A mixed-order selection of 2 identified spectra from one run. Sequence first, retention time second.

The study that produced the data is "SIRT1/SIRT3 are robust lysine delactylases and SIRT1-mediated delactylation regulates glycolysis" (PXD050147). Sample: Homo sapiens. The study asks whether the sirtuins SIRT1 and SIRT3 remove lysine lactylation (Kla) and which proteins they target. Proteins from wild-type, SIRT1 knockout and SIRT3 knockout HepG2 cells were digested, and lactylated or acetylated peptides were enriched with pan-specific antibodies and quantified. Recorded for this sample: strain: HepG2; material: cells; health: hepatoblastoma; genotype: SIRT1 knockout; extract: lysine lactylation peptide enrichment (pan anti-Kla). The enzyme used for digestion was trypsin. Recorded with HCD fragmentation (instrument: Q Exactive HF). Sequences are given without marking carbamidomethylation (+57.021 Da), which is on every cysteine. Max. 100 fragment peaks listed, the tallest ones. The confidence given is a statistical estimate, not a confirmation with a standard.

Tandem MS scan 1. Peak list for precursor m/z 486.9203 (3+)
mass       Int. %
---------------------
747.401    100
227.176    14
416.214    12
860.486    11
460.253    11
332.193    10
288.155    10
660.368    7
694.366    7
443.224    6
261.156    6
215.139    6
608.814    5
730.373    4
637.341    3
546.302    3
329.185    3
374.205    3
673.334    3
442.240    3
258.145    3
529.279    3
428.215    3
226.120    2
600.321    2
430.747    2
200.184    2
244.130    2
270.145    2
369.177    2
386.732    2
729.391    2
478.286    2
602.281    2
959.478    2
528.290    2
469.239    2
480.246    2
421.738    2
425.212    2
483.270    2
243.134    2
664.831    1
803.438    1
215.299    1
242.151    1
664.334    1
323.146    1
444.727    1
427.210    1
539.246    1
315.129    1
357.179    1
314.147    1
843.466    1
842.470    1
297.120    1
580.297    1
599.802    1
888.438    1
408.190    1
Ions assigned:
483.270,y5
637.341,y7 +PG
694.366,y8 +G
416.214,y9++ +H
888.438,y10 +G
444.727,y10++
959.478,y11 +A
480.246,y11++
580.297,y12++ +K(+72.02)
608.814,y13++ +G
673.334,y14++ +E
243.134,b2 +LE
664.334,y14-H2O++
664.831,y14-NH3++
215.139,a2
What it could be:
1. LEGK(+72.02)AGHGPGPGPGR	90%
RT (min): 13.4

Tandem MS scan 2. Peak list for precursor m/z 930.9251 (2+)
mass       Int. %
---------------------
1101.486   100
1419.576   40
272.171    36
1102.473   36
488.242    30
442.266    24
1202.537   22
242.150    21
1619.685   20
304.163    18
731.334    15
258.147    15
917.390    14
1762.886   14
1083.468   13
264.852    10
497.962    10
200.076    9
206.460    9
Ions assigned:
272.171,y2 +PR
488.242,y4 +SE
731.334,y7 +GAD
917.390,y9 +GE
1101.486,y11 +PS
1202.537,y12 +T
1419.576,y14 +GC
1619.685,y15 +K(+72.02)
242.150,b2 +IQ
442.266,b3 +K(+72.02)
1083.468,y11-H2O
What it could be:
1. IQK(+72.02)GCTPSGEGADSEPR	90%
RT (min): 20.4